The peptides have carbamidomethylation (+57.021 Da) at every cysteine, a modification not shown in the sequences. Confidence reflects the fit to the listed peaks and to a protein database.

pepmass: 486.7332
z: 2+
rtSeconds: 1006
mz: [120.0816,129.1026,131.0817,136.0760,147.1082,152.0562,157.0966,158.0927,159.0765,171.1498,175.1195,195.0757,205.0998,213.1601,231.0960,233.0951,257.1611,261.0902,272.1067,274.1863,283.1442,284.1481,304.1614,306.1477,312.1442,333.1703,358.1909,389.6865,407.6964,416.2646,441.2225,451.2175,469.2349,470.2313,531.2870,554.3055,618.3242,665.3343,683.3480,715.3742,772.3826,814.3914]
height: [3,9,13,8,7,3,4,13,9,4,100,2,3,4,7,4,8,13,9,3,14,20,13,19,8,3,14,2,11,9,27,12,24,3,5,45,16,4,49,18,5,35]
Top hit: GTMELHER (confident)
Modified residues: none
Formula: C39H65N13O14S
Calculated mass: 971.4495 Da
Error: +2.4 ppm
Residues whose order the peaks leave open: G1-T2
Fragment matches: y1 = 175.1195, y2 = 304.1614, y3 = 441.2225, y4 = 554.3055, y5 = 683.3480, y6 = 814.3914, y6++ = 407.6964, b2 = 159.0765, y1-NH3 = 158.0927, y5-H2O = 665.3343, y5-H2O++ = 333.1703, b3-H2O = 272.1067, a2 = 131.0817, internal TM-CO = 205.0998, internal TM = 233.0951, internal ME = 261.0902
Likely interfering peptide: EEPSDVAAR [z=2] - y4 = 416.2646, y5 = 531.2870, y6 = 618.3242, y7 = 715.3742

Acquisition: The sample was obtained from Brucella abortus. Cells were washed, sonicated in lysis buffer, then proteins were reduced, alkylated and trypsin-digested in solution. Nano-LC C18, 195 min gradient, Q Exactive HF, data-dependent top-15 HCD, label-free quantification with Proteome Discoverer/SEQUEST. Recorded for this sample: strain: 104-M; material: cells. Cleaved with trypsin.